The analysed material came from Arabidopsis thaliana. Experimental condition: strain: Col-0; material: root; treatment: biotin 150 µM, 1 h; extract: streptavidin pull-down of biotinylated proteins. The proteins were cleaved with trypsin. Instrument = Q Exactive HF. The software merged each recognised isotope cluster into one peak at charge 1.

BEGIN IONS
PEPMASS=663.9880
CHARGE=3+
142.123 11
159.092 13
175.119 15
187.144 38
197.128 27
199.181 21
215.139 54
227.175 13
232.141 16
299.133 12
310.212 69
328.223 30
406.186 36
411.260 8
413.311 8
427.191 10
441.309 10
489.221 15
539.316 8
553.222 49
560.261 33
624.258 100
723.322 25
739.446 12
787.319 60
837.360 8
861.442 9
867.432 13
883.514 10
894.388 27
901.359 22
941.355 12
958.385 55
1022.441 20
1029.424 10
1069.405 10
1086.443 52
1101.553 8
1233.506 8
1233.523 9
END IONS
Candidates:
- ITIITGASFGAGNYAM(ox)C(pam)GR	high
Mods: oxidation on M16 and propionamide on C17; Precursor error: -1.3 ppm; Backbone bonds with an ion: 14 of 18; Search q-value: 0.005; Neutral mass: 1988.942 Da
Peak annotations:
175.119	y1
187.144	a2
197.128	b2-H2O
199.181	int. II-CO
215.139	b2
227.175	int. II
232.141	y2
310.212	b3-H2O
328.223	b3
406.186	y3
413.311	a4
441.309	b4
489.221	y4-CH4SO
553.222	y4
560.261	y5-CH4SO
624.258	y5
723.322	y6-CH4SO
787.319	y6
894.388	y8-CH4SO
901.359	y7
941.355	y8-NH3
958.385	y8
1022.441	y10-CH4SO
1029.424	y9
1086.443	y10
1233.506	y11